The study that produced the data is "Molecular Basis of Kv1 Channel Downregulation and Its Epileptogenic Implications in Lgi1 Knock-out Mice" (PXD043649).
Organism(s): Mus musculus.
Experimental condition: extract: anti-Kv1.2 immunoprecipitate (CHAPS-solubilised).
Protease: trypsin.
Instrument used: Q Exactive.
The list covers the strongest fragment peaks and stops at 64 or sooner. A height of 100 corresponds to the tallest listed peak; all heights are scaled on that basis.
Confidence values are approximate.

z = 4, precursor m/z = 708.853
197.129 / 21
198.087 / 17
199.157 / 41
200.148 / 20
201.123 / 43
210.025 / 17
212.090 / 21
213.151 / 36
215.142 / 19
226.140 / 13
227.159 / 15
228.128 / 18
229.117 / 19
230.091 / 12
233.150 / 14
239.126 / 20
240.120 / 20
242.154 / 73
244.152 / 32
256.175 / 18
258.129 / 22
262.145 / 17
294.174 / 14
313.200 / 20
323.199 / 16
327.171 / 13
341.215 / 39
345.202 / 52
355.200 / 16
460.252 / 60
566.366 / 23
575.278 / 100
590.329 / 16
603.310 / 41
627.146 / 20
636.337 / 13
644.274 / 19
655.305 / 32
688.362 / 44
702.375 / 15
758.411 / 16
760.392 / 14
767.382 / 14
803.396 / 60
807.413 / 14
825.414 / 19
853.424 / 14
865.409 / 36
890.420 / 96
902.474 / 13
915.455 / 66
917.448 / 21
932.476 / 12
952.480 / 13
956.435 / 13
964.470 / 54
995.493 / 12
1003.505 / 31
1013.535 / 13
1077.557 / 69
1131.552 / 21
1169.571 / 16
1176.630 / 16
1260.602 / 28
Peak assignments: 460.25 is y(4), 575.28 is y(5) +D, 688.36 is y(6) +I, 803.40 is y(7) +D, 890.42 is y(8) +S, 1003.51 is y(9) +I, 1260.60 is y(11) +EQ, 256.18 is y(2)-H2O
Peptide candidates:
1. GISLNME(cam)QWSQLKEQISDIDDAVR [10%]
2. GISLNM(cam)EQWSQLKEQISDIDDAVR [5%]
3. GISLNMEQWSQLK(cam)EQISDIDDAVR [5%]
4. (cam)-GISLNMEQWSQLKEQISDIDDAVR [5%]
The doubt is over which residue is modified.